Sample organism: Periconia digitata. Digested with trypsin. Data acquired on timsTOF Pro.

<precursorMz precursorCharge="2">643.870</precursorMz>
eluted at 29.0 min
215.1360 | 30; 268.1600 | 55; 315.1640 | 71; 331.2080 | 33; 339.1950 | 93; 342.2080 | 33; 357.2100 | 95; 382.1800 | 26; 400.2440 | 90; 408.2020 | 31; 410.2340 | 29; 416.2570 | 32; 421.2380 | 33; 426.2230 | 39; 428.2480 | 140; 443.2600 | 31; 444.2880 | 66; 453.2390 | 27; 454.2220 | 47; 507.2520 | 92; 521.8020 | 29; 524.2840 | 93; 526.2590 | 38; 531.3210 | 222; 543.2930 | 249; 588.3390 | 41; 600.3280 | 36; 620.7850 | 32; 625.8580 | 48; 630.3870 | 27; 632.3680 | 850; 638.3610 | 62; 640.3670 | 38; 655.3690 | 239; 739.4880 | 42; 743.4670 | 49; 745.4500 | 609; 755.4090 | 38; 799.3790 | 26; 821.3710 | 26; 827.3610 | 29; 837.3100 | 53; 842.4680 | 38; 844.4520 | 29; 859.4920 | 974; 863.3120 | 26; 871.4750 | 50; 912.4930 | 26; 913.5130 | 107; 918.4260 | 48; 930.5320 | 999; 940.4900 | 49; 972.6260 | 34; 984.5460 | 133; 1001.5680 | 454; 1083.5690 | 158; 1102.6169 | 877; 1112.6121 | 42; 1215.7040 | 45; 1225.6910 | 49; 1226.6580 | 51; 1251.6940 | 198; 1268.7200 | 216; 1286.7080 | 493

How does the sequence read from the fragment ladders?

With a charge of 2+, the precursor at m/z 643.870 amounts to 1285.725 Da as a neutral molecule.

We read the y series from the C-terminus, starting from water plus a proton (19.018):
y? 331.2080: +312.1902 = perhaps R + R
y? 444.2880: +113.0800 = L/I
y? 531.3210: +87.0330 = S
y? 632.3680: +101.0470 = T
y? 745.4500: +113.0820 = L/I
y? 859.4920: +114.0420 = N
y? 930.5320: +71.0400 = A
y? 1001.5680: +71.0360 = A
y? 1102.6169: +101.0489 = T
y? 1215.7040: +113.0871 = L/I
From the final y ion to the whole peptide (MH+): 71.03 = A

b ions, from the N-terminus, starting at a proton (1.007):
b? 357.2100: +356.2027 = an unread stretch
b? 428.2480: +71.0380 = A
b? 655.3690: +227.1210 = possibly A + R, or L/I + N, or Q + V (order not shown)
b? 1112.6121: +457.2431 = an unread stretch
From the last b ion to the whole peptide (MH+, less water): 156.11 = R

b 1112.6121 plus y 331.2080 differs from the neutral mass plus two protons by 156.08 = possibly G + V (order not shown)

Putting the steps together: ALTAANLTSL[156.08]R. This is not a full sequence. L = Leu or Ile.

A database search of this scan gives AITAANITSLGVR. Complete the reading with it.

- GV: calculated 156.090, observed 156.08
Whole peptide: calculated 1285.735 Da, measured 1285.725.

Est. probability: 99%
Peak assignments:
mz,ion
930.5320,y9+
859.4920,y8+
1102.6169,y11+
632.3680,y6+
745.4500,y7+
1001.5680,y10+
543.2930,y11-NH3++
655.3690,b7+
531.3210,y5+
428.2480,b5+
984.5460,y10-NH3+
913.5130,y9-NH3+
357.2100,b4+
339.1950,b4-H2O+
524.2840,b6-H2O+
444.2880,y4+
268.1600,b3-H2O+
1215.7040,y12+
1112.6121,b12+
842.4680,y8-NH3+
331.2080,y3+
215.1360,int. IT
410.2340,b5-H2O+